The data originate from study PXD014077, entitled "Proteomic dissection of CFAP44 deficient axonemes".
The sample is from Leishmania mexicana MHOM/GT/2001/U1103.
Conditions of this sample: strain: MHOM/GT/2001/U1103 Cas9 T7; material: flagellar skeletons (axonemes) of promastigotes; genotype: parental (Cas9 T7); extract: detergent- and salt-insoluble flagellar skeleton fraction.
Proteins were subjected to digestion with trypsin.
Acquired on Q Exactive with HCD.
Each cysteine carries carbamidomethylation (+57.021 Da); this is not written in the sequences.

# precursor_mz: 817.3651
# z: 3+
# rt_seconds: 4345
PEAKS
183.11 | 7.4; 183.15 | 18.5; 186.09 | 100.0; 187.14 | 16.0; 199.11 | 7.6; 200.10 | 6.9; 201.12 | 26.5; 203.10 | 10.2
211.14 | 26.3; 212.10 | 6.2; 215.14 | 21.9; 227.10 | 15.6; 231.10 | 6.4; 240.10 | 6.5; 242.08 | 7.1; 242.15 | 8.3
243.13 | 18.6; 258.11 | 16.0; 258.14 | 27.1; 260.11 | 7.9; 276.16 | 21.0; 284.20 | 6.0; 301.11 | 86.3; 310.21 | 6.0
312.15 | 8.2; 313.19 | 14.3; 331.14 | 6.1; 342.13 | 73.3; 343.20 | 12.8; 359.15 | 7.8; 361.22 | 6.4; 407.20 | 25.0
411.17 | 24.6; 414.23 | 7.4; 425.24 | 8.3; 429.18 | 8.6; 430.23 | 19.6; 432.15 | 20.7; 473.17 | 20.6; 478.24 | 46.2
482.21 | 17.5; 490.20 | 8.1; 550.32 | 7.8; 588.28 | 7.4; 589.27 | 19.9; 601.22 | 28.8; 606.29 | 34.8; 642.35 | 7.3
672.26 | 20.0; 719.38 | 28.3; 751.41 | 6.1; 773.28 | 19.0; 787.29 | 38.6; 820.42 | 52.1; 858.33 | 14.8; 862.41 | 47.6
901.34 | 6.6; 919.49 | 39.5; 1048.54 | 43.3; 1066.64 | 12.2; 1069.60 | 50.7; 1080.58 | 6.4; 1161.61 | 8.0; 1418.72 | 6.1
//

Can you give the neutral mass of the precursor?
Result 2449.073 Da; calc: (m/z − 1.00728) × 3.

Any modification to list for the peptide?
No modification to report.

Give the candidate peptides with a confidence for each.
{"NADMPEDMQADAIEVTLQAMEK": "secure"}

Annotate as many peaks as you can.
- internal VT-H2O, 183.11
- b2, 186.09
- internal TL-CO, 187.14
- internal PE-CO, 199.11
- internal QA, 200.10
- internal VT, 201.12
- internal TL, 215.14
- internal PE, 227.10
- internal LQ, 242.15
- internal IE, 243.13
- internal ADA, 258.11
- y2-H2O, 258.14
- internal MQ, 260.11
- y2, 276.16
- b3, 301.11
- internal LQA, 313.19
- internal MQA, 331.14
- internal PED, 342.13
- internal TLQ, 343.20
- y3, 407.20
- internal TLQA, 414.23
- b4, 432.15
- internal DMPE, 473.17
- y4, 478.24
- y5-H2O, 588.28
- y5-NH3, 589.27
- y5, 606.29
- internal PEDMQA, 672.26
- y6, 719.38
- b7, 773.28
- y7, 820.42
- y8, 919.49
- y9, 1048.54
- y10, 1161.61
- y13, 1418.72

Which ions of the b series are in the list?
b2, b3, b4 and b7.

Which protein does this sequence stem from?
Dynein light chain (LMXM_31_0230, E9B2E4), residues 12 to 33.

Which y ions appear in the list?
y2, y3, y4, y5, y6, y7, y8, y9, y10 and y13.